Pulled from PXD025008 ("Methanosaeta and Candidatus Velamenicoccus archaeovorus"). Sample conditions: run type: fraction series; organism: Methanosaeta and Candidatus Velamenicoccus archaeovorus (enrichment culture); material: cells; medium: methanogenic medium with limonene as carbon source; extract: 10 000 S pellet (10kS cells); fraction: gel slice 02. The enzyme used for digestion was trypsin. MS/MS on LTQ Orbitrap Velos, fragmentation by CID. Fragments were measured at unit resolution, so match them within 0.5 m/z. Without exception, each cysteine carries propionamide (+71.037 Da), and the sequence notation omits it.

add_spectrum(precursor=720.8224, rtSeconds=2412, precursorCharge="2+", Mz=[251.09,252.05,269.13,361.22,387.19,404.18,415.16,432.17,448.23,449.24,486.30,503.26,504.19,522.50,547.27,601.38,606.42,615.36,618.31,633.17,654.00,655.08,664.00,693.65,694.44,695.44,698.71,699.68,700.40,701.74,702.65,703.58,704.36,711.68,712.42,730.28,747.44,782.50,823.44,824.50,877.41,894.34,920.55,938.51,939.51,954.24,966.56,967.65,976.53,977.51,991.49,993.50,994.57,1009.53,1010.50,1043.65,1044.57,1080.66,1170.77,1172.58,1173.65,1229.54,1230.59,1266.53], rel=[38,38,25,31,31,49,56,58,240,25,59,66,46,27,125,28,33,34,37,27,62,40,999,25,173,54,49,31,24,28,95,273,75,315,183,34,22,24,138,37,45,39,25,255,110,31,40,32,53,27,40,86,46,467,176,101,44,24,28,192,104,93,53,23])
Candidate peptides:
1. NPGYADEFVSADR [99%]
Monoisotopic mass: 1439.6317 Da | Precursor mass error: -1.0 ppm | Matched intensity: 76% | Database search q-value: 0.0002 | Neutral mass: 1439.630 Da | Residues whose order the peaks leave open: A11-D12
Assigned peaks: 251.09 b3-H2O, 252.05 b3-NH3, 269.13 b3, 361.22 y3, 404.18 a4, 415.16 b4-NH3, 432.17 b4, 448.23 y4, 449.24 y4 M+1, 486.30 b5-NH3, 503.26 b5, 547.27 y5, 615.36 y11(2+), 618.31 b6, 664.00 y12(2+), 694.44 y6, 695.44 y6 M+1, 711.68 precursor-H2O(2+), 730.28 b7-NH3, 747.44 b7, 823.44 y7, 824.50 y7 M+1, 877.41 b8-NH3, 894.34 b8, 920.55 y8-H2O, 938.51 y8, 939.51 y8 M+1, 976.53 b9-NH3, 977.51 b9-NH3 M+1, 991.49 y9-H2O, 993.50 b9, 994.57 b9 M+1, 1009.53 y9, 1010.50 y9 M+1, 1172.58 y10, 1173.65 y10 M+1, 1229.54 y11, 1230.59 y11 M+1, 1266.53 b12